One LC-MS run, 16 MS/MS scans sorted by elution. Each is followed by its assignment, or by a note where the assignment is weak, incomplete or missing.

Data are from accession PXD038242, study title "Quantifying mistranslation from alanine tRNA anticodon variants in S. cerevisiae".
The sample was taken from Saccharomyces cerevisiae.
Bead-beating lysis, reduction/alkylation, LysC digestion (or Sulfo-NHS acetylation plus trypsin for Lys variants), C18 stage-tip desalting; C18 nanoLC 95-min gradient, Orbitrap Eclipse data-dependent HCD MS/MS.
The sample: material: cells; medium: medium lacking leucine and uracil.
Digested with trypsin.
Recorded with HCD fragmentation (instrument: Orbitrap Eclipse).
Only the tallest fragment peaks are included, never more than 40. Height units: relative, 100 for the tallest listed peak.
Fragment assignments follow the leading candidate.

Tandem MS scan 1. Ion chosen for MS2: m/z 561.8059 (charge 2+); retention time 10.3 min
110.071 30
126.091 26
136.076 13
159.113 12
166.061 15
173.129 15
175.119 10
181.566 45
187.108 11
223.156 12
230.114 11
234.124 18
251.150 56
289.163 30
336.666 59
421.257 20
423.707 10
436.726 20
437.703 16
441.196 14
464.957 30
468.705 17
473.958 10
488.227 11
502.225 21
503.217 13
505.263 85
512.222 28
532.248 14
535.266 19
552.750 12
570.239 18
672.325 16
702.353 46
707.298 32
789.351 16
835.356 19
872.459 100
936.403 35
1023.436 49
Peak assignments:
175.119: y1 +R
289.163: y3 +GG
532.248: y5 +QD
702.353: y6 +K[Acetyl]
872.459: y7 +K[Acetyl]
505.263: y8^2 +H
251.150: b2 +LH
421.257: b3 +K[Acetyl]
223.156: a2
110.071: imm(H)
126.091: imm(K(ac)-NH3)
Putative peptide: LHK[Acetyl]K[Acetyl]QDGGR (90%)
Mods: acetylation on K3 and acetylation on K4; Theoretical neutral mass: 1121.5942 Da; Error: +2.8 ppm; Explained intensity: 42%; Cleavages seen: 6 of 8; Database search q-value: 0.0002; Protein: U3 small nucleolar RNA-associated protein 21 (UTP21, Q06078); Protein's organism: Saccharomyces cerevisiae

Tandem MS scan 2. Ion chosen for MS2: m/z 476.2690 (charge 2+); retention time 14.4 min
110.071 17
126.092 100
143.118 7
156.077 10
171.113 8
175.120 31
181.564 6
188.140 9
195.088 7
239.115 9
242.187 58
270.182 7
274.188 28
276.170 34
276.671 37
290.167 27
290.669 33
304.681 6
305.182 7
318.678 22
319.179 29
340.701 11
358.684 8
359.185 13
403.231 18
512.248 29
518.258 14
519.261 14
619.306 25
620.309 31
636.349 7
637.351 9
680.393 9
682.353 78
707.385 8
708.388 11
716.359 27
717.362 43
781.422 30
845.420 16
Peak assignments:
175.120: y1 +R
512.248: y4 +SSY
682.353: y5 +K[Acetyl]
781.422: y6 +V
270.182: b2 +K[Acetyl]V
143.118: a1
242.187: a2
126.092: imm(K(ac)-NH3)
Putative peptide: K[Acetyl]VK[Acetyl]SSYR (90%)
Mods: acetylation on K1 and acetylation on K3; Theoretical neutral mass: 950.5185 Da; Error: +5.2 ppm; Explained intensity: 38%; Cleavages seen: 4 of 6; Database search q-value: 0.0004; Protein: Serine/threonine-protein kinase PTK2/STK2 (PTK2, P47116); Protein's organism: Saccharomyces cerevisiae

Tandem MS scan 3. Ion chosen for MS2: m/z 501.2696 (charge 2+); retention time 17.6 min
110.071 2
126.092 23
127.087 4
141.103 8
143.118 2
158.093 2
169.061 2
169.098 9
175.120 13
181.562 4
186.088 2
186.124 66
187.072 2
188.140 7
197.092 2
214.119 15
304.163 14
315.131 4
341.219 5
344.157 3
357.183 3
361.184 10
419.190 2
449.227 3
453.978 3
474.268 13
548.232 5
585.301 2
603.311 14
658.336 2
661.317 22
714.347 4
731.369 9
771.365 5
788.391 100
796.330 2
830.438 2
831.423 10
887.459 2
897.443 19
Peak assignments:
175.120: y1 +R
304.163: y2 +E
419.190: y3 +D
548.232: y4 +E
661.317: y5 +L
831.423: y6 +K[Acetyl]
341.219: b2 +K[Acetyl]K[Acetyl]
158.093: y1-NH3
143.118: a1
126.092: imm(K(ac)-NH3)
Putative peptide: K[Acetyl]K[Acetyl]LEDER (90%)
Mods: acetylation on K1 and acetylation on K2; Theoretical neutral mass: 1000.5189 Da; Error: +5.7 ppm; Explained intensity: 24%; Cleavages seen: 6 of 6; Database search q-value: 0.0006; Protein: Branchpoint-bridging protein (MSL5, Q12186); Protein's organism: Saccharomyces cerevisiae

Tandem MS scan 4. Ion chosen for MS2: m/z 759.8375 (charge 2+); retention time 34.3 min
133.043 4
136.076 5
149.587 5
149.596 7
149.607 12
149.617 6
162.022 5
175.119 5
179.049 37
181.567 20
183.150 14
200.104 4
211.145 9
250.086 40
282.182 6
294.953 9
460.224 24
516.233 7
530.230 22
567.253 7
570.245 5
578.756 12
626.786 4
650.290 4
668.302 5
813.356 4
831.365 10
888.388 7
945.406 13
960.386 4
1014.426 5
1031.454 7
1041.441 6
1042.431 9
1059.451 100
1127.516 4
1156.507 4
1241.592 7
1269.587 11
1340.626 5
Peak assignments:
179.049: y1 +C[Carbamidomethyl]
250.086: y2 +A
460.224: y4 +PL
567.253: b6
668.302: b7 +T
831.365: b8 +Y
888.388: b9 +G
945.406: b10 +G
1059.451: b11 +N
530.230: b11^2
1156.507: b12 +P
578.756: b12^2
1269.587: b13 +L
1340.626: b14 +A
650.290: b7-H2O
813.356: b8-H2O
1041.441: b11-H2O
1042.431: b11-NH3
570.245: b12-NH3^2
626.786: b13-NH3^2
1031.454: a11
1241.592: a13
183.150: int(PL-CO)
211.145: int(PL)
282.182: int(PLA)
133.043: imm(C(cam))
136.076: imm(Y)
Putative peptide: VGDHGTTYGGNPLAC[Carbamidomethyl] (99%)
Mods: carbamidomethylation on C15; Theoretical neutral mass: 1517.6569 Da; Error: +2.3 ppm; Explained intensity: 81%; Cleavages seen: 9 of 14; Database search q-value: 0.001; Protein: Acetylornithine aminotransferase, mitochondrial (ARG8, P18544); Protein's organism: Saccharomyces cerevisiae

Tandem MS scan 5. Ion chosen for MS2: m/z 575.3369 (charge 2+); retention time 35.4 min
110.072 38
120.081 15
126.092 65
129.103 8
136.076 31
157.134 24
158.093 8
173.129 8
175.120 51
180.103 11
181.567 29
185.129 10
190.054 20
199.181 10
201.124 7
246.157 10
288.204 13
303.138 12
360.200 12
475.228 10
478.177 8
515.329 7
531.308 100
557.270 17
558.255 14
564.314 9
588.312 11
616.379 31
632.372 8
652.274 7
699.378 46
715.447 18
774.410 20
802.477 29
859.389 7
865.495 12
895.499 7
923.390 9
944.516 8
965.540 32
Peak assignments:
175.120: y1 +R
515.329: y3 +K[Acetyl]K[Acetyl]
616.379: y4 +T
715.447: y5 +V
802.477: y6 +S
965.540: y7 +Y
185.129: b2 +AI
158.093: y1-NH3
531.308: y8-NH3^2
157.134: a2
173.129: int(VT-CO)
201.124: int(VT)
126.092: imm(K(ac)-NH3)
136.076: imm(Y)
Putative peptide: AIYSVTK[Acetyl]K[Acetyl]R (90%)
Mods: acetylation on K7 and acetylation on K8; Theoretical neutral mass: 1148.6554 Da; Error: +3.4 ppm; Explained intensity: 53%; Cleavages seen: 6 of 8; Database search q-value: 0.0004; Protein: Respiration factor 2 (RSF2, P46974); Protein's organism: Saccharomyces cerevisiae

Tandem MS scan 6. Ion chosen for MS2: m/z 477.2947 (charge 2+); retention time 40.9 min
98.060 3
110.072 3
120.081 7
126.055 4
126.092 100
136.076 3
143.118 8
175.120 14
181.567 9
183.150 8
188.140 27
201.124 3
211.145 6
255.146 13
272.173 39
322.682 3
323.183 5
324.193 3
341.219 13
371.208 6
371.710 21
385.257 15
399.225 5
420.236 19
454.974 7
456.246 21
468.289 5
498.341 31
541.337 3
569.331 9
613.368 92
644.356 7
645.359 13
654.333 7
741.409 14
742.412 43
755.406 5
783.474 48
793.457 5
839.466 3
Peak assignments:
175.120: y1 +R
272.173: y2 +P
385.257: y3 +L
498.341: y4 +L
613.368: y5 +D
783.474: y6 +K[Acetyl]
341.219: b2 +K[Acetyl]K[Acetyl]
456.246: b3 +D
569.331: b4 +L
255.146: y2-NH3
324.193: b2-NH3
143.118: a1
541.337: a4
468.289: p-H2O^2
183.150: int(LP-CO)
211.145: int(LP)
399.225: int(K[Acetyl]DL)
126.092: imm(K(ac)-NH3)
Putative peptide: K[Acetyl]K[Acetyl]DLLPR (90%)
Mods: acetylation on K1 and acetylation on K2; Theoretical neutral mass: 952.5706 Da; Error: +4.5 ppm; Explained intensity: 66%; Cleavages seen: 6 of 6; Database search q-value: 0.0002; Protein: Uncharacterized protein YKL063C (YKL063C, P35725); Protein's organism: Saccharomyces cerevisiae

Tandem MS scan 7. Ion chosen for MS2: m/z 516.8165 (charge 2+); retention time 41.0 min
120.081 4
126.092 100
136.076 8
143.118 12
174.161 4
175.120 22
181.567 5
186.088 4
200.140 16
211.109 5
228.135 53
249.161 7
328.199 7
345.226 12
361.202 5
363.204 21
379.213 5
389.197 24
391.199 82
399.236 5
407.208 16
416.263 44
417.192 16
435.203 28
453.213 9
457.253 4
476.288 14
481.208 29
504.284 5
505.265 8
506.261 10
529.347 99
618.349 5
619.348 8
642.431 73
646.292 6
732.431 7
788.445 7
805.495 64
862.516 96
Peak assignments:
175.120: y1 +R
345.226: y2 +K[Acetyl]
416.263: y3 +A
529.347: y4 +L
642.431: y5 +I
805.495: y6 +Y
862.516: y7 +G
228.135: b2 +K[Acetyl]G
391.199: b3 +Y
504.284: b4 +I
328.199: y2-NH3
399.236: y3-NH3
211.109: b2-NH3
143.118: a1
200.140: a2
363.204: a3
476.288: a4
126.092: imm(K(ac)-NH3)
136.076: imm(Y)
Putative peptide: K[Acetyl]GYILAK[Acetyl]R (90%)
Mods: acetylation on K1 and acetylation on K7; Theoretical neutral mass: 1031.6128 Da; Error: +5.5 ppm; Explained intensity: 78%; Cleavages seen: 7 of 7; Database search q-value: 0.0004; Protein: Ribosome quality control complex subunit 2 (RQC2, Q12532); Protein's organism: Saccharomyces cerevisiae

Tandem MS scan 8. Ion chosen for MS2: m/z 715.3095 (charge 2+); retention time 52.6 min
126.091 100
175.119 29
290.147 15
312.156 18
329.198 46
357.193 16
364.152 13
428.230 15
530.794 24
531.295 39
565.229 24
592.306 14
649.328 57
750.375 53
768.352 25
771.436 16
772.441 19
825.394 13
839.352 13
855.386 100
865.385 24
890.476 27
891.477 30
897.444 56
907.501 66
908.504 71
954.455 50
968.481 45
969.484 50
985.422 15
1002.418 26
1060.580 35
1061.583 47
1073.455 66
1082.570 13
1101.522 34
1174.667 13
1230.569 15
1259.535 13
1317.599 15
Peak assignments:
175.119: y1 +R
825.394: y7
985.422: y8 +C[Carbamidomethyl]
Putative peptide: [Acetyl]-SSDLC[Carbamidomethyl]AFSTM[Oxidation]PR (25%)

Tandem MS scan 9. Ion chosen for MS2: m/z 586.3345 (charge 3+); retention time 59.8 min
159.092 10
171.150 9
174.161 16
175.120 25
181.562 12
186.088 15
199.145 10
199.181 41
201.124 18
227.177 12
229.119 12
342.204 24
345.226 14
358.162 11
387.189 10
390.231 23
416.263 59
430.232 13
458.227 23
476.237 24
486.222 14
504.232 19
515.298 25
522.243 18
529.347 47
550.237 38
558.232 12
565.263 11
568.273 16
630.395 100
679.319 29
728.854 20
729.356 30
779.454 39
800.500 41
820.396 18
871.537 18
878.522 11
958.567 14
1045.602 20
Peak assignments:
175.120: y1 +R
345.226: y2 +K[Acetyl]
416.263: y3 +A
529.347: y4 +L
630.395: y5 +T
800.500: y6 +K[Acetyl]
871.537: y7 +A
958.567: y8 +S
1045.602: y9 +S
227.177: b2 +LL
342.204: b3 +D
199.181: a2
201.124: int(LD-CO)
229.119: int(LD)
358.162: int(DLE)
430.232: int(SAK[Acetyl]T)
458.227: int(LEQS)
486.222: int(DLEQ)
Putative peptide: LLDLEQSSAK[Acetyl]TLAK[Acetyl]R (90%)
Mods: acetylation on K10 and acetylation on K14; Theoretical neutral mass: 1755.9731 Da; Error: +4.9 ppm; Explained intensity: 55%; Cleavages seen: 11 of 14; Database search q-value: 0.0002; Protein: Protein CASP (COY1, P34237); Protein's organism: Saccharomyces cerevisiae

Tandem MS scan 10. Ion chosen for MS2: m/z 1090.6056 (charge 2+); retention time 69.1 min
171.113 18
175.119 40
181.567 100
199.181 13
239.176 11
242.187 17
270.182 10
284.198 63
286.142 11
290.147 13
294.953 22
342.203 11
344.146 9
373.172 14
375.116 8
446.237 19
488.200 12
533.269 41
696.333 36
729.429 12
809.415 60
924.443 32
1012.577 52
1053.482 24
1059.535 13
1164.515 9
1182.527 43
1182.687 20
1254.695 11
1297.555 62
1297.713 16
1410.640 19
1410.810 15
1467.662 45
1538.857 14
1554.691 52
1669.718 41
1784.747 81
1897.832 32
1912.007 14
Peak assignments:
175.119: y1 +R
729.429: y6
1012.577: y9 +PSV
1182.687: y10 +K[Acetyl]
1297.713: y11 +D
1410.810: y12 +L
1538.857: y13 +Q
270.182: b2 +K[Acetyl]V
242.187: a2
Putative peptide: K[Acetyl]VDK[Acetyl]SQLDK[Acetyl]PSVLLQEAR (40%)

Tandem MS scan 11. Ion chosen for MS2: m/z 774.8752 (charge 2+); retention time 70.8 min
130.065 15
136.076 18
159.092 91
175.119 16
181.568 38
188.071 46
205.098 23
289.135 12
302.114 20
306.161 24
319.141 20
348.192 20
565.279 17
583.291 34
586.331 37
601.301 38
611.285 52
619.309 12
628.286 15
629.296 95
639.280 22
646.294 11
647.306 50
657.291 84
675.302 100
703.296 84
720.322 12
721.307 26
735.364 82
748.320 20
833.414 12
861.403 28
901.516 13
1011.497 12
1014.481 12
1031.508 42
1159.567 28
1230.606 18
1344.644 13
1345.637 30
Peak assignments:
205.098: y1 +W
319.141: y2 +N
748.320: b5
861.403: b6 +L
1031.508: b7 +K[Acetyl]
1159.567: b8 +Q
1230.606: b9 +A
1344.644: b10 +N
302.114: y2-NH3
1345.637: y10-NH3
1014.481: b7-NH3
306.161: a2
720.322: a5
833.414: a6
136.076: imm(Y)
159.092: imm(W)
Putative peptide: WFNYHLK[Acetyl]QANW (99%)
Mods: acetylation on K7; Theoretical neutral mass: 1547.7310 Da; Error: +3.1 ppm; Explained intensity: 31%; Cleavages seen: 6 of 10; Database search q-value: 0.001; Protein: Fimbrin (SAC6, P32599); Protein's organism: Saccharomyces cerevisiae

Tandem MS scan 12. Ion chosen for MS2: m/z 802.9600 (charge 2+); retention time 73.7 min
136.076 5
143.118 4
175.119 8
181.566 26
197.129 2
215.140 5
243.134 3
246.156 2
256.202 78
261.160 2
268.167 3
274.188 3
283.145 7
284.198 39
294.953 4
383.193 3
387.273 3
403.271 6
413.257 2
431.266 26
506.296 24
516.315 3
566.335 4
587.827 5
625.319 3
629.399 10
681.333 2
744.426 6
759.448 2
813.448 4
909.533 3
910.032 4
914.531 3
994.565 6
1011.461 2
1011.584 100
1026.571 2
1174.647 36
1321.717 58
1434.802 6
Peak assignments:
175.119: y1 +R
274.188: y2 +V
387.273: y3 +I
516.315: y4 +E
629.399: y5 +I
744.426: y6 +D
914.531: y7 +K[Acetyl]
1011.584: y8 +P
506.296: y8^2
1174.647: y9 +Y
587.827: y9^2
1321.717: y10 +F
1434.802: y11 +I
284.198: b2 +K[Acetyl]I
431.266: b3 +F
994.565: y8-NH3
413.257: b3-H2O
143.118: a1
256.202: a2
403.271: a3
215.140: int(IE-CO)
243.134: int(IE)
261.160: int(IF)
268.167: int(PK[Acetyl])
383.193: int(PK[Acetyl]D)
625.319: int(PK[Acetyl]DIE)
136.076: imm(Y)
Putative peptide: K[Acetyl]IFYPK[Acetyl]DIEIVR (90%)
Mods: acetylation on K1 and acetylation on K6; Theoretical neutral mass: 1603.8974 Da; Error: +5.0 ppm; Explained intensity: 87%; Cleavages seen: 11 of 11; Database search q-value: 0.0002; Protein: Phospholipid-transporting ATPase DNF2 (DNF2, Q12675); Protein's organism: Saccharomyces cerevisiae

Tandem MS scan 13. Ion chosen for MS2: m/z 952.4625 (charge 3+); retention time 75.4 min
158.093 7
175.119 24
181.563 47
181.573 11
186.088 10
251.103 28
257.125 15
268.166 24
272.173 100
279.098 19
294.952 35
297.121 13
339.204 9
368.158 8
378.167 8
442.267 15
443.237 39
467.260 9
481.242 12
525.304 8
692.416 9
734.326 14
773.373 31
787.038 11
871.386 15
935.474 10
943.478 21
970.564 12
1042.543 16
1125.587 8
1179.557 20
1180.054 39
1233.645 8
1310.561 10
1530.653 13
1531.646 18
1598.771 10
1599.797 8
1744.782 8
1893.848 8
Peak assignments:
175.119: y1 +R
734.326: y6
871.386: y7 +H
1310.561: y10 +FYE
1530.653: y12 +GY
1744.782: y14 +TL
1179.557: y19^2
257.125: b3 +AAN
158.093: y1-NH3
368.158: b5-NH3
481.242: b6-NH3
268.166: int(GLP)
339.204: int(PK[Acetyl]A)
467.260: int(PK[Acetyl]AQ)
1180.054: y19^2 iso1
1531.646: y12 iso1
Putative peptide: AANAGLPK[Acetyl]AQFTLGYFYEHGK[Acetyl]GC[Carbamidomethyl]DR (35%)

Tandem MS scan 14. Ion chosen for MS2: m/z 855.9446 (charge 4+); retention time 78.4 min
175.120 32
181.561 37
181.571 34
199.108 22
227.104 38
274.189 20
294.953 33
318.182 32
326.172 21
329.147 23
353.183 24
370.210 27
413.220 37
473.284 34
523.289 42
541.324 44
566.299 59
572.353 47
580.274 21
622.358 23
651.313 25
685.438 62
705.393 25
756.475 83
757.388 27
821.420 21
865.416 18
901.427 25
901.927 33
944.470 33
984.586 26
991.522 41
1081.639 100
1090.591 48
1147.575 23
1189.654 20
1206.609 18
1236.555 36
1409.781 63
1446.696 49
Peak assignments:
175.120: y1 +R
473.284: y4 +NLA
572.353: y5 +V
685.438: y6 +L
756.475: y7 +A
984.586: y9 +EV
1081.639: y10 +P
541.324: y10^2
1409.781: y14
705.393: y14^2
566.299: b4
865.416: b7 +PSD
901.427: b16^2
199.108: int(PE-CO)
227.104: int(PE)
318.182: int(FK[Acetyl])
326.172: int(PEV)
329.147: int(PSGS)
901.927: b16^2 iso1
Putative peptide: FTFK[Acetyl]PSDPSEGAHTSK[Acetyl]PLPSGSPEVALVNLAR (35%)

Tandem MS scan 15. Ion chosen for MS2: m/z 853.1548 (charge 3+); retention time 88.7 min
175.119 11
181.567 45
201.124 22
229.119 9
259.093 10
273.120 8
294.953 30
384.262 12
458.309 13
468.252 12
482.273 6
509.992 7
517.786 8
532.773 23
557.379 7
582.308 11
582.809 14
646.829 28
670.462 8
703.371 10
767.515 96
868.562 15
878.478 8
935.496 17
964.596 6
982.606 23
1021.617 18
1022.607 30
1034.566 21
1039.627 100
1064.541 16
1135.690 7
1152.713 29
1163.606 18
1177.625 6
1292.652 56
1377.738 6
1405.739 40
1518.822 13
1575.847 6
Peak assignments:
175.119: y1 +R
458.309: y3 +K[Acetyl]I
557.379: y4 +V
670.462: y5 +L
767.515: y6 +P
384.262: y6^2
868.562: y7 +T
982.606: y8 +N
1039.627: y9 +G
1152.713: y10 +I
229.119: b2 +DI
482.273: b4 +PR
878.478: b7 +PK[Acetyl]E
935.496: b8 +G
468.252: b8^2
1034.566: b9 +V
517.786: b9^2
1163.606: b10 +E
582.308: b10^2
1292.652: b11 +E
646.829: b11^2
1405.739: b12 +L
703.371: b12^2
1518.822: b13 +I
1575.847: b14 +G
964.596: y8-H2O
1021.617: y9-H2O
1022.607: y9-NH3
1135.690: y10-NH3
201.124: a2
1377.738: a12
259.093: int(EE)
273.120: int(GNT)
582.809: b10^2 iso1
Putative peptide: DIPRPK[Acetyl]EGVEELIGNTPLVK[Acetyl]IR (90%)
Mods: acetylation on K6 and acetylation on K20; Theoretical neutral mass: 2556.4275 Da; Error: +5.9 ppm; Explained intensity: 85%; Cleavages seen: 16 of 21; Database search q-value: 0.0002; Protein: Putative mitochondrial cysteine synthase (MCY1, P53206); Protein's organism: Saccharomyces cerevisiae

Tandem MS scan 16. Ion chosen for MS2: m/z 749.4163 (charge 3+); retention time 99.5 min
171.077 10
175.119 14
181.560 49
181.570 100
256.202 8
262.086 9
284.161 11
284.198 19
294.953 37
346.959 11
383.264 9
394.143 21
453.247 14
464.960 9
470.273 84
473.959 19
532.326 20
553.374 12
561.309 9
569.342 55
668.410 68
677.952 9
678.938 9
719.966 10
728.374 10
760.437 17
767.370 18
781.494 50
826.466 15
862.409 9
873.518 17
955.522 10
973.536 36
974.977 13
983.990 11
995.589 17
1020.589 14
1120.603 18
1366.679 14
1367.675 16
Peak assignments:
175.119: y1 +R
470.273: y4 +PPT
569.342: y5 +V
668.410: y6 +V
781.494: y7 +L
995.589: y9 +DV
284.198: b2 +K[Acetyl]L
383.264: b3 +V
553.374: b4 +K[Acetyl]
826.466: b7 +ADS
973.536: b8 +F
1120.603: b9 +F
1366.679: b11 +MD
453.247: y4-NH3
955.522: b8-H2O
256.202: a2
394.143: int(FMD)
1367.675: b11 iso1
Putative peptide: K[Acetyl]LVK[Acetyl]ADSFFMDVLVVPPTR (70%)